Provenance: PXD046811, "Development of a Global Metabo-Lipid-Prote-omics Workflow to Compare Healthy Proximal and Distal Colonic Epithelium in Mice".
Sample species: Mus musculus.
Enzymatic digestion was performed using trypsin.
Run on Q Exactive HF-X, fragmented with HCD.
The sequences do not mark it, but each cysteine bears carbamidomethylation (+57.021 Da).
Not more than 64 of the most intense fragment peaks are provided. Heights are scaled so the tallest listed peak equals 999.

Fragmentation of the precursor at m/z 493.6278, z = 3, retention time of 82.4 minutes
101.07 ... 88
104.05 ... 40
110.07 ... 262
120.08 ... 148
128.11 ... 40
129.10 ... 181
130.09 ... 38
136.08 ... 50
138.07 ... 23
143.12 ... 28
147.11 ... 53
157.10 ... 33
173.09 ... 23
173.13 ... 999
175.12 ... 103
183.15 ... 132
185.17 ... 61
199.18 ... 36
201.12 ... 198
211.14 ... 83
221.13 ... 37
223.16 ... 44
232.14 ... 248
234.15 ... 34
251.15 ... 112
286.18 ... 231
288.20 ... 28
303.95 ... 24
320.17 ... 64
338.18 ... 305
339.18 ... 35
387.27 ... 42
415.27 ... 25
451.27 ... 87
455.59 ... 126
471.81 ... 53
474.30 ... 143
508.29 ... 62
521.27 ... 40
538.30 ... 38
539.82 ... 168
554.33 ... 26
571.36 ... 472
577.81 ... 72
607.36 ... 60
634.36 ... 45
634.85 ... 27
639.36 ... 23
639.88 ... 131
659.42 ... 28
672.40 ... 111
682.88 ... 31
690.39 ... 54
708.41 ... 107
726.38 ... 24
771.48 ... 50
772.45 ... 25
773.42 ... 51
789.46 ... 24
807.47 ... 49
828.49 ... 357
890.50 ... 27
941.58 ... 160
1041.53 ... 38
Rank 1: TVSLHLGVTPSVLR
Probability: 0.99
Next best: none close
Molecular formula: C66H115N19O19
Precursor mass error: -0.1 ppm
Bonds covered: 11 of 13
From protein: Tripeptidyl-peptidase 1 (Tpp1, O89023)
Position in protein: 192-205
Protein's organism: Mus musculus
Precursor neutral mass: 1477.862 Da
Termini: one end was not made by the enzyme
Residues whose order the peaks leave open: T1-V2, S3-L4
Ion assignments:
- imm. H, 110.07
- int(GV-CO), 129.10
- int(GV), 157.10
- a_2, 173.13
- y_1, 175.12
- b_2, 201.12
- int(LH-CO), 223.16
- int(LH), 251.15
- y_5++, 286.18
- y_2, 288.20
- int(SLH-H2O), 320.17
- int(SLH), 338.18
- y_3, 387.27
- int(SLHL), 451.27
- y_4, 474.30
- b_5, 538.30
- y_10++, 539.82
- y_5-NH3, 554.33
- y_5, 571.36
- y_12++, 639.88
- y_6, 672.40
- b_7-H2O, 690.39
- b_7, 708.41
- y_7, 771.48
- b_8-H2O, 789.46
- b_8, 807.47
- y_8, 828.49
- y_9, 941.58